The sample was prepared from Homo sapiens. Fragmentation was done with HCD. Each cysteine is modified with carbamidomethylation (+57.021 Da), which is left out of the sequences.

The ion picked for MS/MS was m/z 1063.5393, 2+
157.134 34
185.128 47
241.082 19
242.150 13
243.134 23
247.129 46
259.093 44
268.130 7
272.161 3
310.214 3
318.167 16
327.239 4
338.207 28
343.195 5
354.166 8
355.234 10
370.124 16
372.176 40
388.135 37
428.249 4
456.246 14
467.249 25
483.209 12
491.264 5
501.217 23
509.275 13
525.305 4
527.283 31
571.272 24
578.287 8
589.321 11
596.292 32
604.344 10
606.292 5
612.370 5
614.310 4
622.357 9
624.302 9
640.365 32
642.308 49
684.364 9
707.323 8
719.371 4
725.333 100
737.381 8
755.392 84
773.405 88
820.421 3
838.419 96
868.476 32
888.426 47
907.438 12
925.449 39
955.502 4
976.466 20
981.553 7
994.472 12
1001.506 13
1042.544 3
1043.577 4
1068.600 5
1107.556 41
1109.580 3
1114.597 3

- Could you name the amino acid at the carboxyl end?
  D, aspartate.

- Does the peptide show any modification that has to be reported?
  Yes. To report: cyclisation to pyroglutamate on the N-terminus.

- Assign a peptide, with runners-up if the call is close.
  (pyro)-QLLEEELSSLLDPSTGLALD (confidence 0.99)

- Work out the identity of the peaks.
  157.134: internal LA-28; 185.128: internal LA; 241.082: internal EE-18; 242.150: internal GLA; 243.134: internal LE; 247.129: y2; 259.093: internal EE; 272.161: internal TGL; 310.214: a3; 318.167: y3; 338.207: b3; 343.195: internal TGLA; 354.166: internal LEE-18; 355.234: internal GLAL; 370.124: internal EEE-18; 372.176: internal LEE; 388.135: internal EEE; 456.246: internal PSTGL; 467.249: b4; 501.217: internal LEEE; 527.283: internal PSTGLA; 578.287: b5-18; 589.321: y6; 596.292: b5; 707.323: b6-18; 725.333: b6; 755.392: y8-18; 773.405: y8; 838.419: b7; 888.426: y9; 907.438: b8-18; 925.449: b8; 994.472: b9-18; 1001.506: y10; 1107.556: b10-18; 1114.597: y11

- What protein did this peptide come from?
  Protocadherin-12 (PCDH12, Q9NPG4), residues 1029 to 1048.

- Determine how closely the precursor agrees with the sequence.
  The deviation from the calculated m/z of 1063.5412 is -1.8 ppm.